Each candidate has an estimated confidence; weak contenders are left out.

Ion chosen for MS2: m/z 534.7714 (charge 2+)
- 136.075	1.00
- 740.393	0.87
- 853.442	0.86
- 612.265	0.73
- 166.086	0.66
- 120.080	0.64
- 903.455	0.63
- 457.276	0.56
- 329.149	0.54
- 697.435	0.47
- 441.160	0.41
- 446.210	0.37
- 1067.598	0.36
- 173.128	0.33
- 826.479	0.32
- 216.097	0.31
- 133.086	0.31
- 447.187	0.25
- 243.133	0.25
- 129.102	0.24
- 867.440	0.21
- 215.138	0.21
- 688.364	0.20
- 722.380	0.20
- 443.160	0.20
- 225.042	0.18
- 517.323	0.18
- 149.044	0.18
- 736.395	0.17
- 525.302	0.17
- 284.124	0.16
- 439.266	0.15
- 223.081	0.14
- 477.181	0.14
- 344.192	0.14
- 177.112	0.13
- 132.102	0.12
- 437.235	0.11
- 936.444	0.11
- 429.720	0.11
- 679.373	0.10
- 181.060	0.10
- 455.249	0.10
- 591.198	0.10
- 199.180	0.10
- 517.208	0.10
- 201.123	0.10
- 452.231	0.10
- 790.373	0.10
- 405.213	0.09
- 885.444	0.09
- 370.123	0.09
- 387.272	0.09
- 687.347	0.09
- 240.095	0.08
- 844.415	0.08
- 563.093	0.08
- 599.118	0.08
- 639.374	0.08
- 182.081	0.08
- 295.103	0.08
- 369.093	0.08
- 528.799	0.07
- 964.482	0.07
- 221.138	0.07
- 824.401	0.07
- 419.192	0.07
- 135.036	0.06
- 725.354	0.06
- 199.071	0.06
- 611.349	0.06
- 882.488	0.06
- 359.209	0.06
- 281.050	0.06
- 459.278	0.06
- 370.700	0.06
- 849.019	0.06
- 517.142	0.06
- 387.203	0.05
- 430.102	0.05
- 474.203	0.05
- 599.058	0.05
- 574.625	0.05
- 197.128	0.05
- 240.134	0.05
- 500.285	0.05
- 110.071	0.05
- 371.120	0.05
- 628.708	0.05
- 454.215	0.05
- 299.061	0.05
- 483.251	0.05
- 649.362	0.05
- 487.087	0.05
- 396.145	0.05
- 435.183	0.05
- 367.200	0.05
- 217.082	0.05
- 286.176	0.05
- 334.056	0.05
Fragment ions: {"y1": 166.09, "y2": 329.15, "y5": 612.27, "y6": 725.35, "y7": 853.44, "b2": 216.10, "b3": 344.19, "b4": 457.28, "b6": 611.35, "b7": 740.39, "b7^2": 370.70, "b8": 903.46, "b8^2": 452.23, "y8-NH3": 964.48, "b2-NH3": 199.07, "b4-H2O": 439.27, "b7-H2O": 722.38, "b8-H2O": 885.44, "int PGE": 284.12, "int PGEY": 447.19, "immonium F": 120.08, "immonium Y": 136.08}
Leading candidate: SQKLPGEYF
Est. probability: 99%
PTMs: none | Formula: C50H73N11O15 | Calculated monoisotopic mass: 1067.5288 Da | Precursor error: -0.5 ppm | Cleavages seen: 6 of 8 | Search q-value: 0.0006 | Source protein: Sulfotransferase 2B1 (SULT2B1, O00204) | Position in protein: 24-32 | Taxon: Homo sapiens | Neutral mass: 1067.528 Da | Residues the ladder does not order: S1-Q2, P5-G6

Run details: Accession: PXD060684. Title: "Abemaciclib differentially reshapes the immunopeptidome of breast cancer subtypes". The origin of the sample is Homo sapiens. The sample: strain: CAMA-1; material: cell line; health: breast adenocarcinoma (HR+); treatment: abemaciclib. The workflow contained no protease digestion step. Note that the instrument was LTQ FT.